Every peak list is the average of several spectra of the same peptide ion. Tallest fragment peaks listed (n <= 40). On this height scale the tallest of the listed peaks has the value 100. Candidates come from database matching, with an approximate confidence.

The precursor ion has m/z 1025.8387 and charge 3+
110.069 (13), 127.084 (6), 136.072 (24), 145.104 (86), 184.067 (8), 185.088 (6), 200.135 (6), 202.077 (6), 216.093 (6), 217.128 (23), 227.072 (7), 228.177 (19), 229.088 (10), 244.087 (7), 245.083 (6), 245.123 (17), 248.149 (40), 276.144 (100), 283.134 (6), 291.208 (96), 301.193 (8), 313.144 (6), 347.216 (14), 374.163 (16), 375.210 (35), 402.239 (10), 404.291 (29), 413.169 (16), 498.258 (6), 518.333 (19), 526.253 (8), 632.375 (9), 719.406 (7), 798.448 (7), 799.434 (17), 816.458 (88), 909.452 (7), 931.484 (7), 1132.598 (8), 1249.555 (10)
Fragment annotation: y1 +K(+144.10) 291.208 | y2 +I 404.291 | y3 +N 518.333 | y4 +N 632.375 | y5 +S 719.406 | y6 +P 816.458 | y7 +D 931.484 | b1 +(+144.10)-M 276.144 | b2 +V 375.210 | y6-H2O 798.448 | y6-NH3 799.434 | a1 248.149 | a2 347.216 | int(SN-H2O) 184.067 | int(PS) 185.088 | int(SN) 202.077 | int(PF-CO) 217.128 | int(NN) 229.088 | int(PF) 245.123 | int(PFE) 374.163 | int(EK(+144.10)) 402.239 | int(PSNN) 413.169 | int(PSNNI) 526.253 | imm(Y) 136.072 | cleaved tag 145.104
Sequences that fit:
1) (+144.10)-MVPFESEEEEK(+144.10)YNLMDPSNNIK(+144.10), probability 0.90
Modifications: an iTRAQ 4-plex tag on the N-terminus, an iTRAQ 4-plex tag on K11 and an iTRAQ 4-plex tag on K22
Molecular formula: C126[13C]9H211N30[15N]3O44S2
Calculated mass: 3074.4942 Da
Intensity explained: 85%
Order not shown by the fragments: P3-M15

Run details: The origin of the sample is Plasmodium falciparum. The fragments were produced by HCD.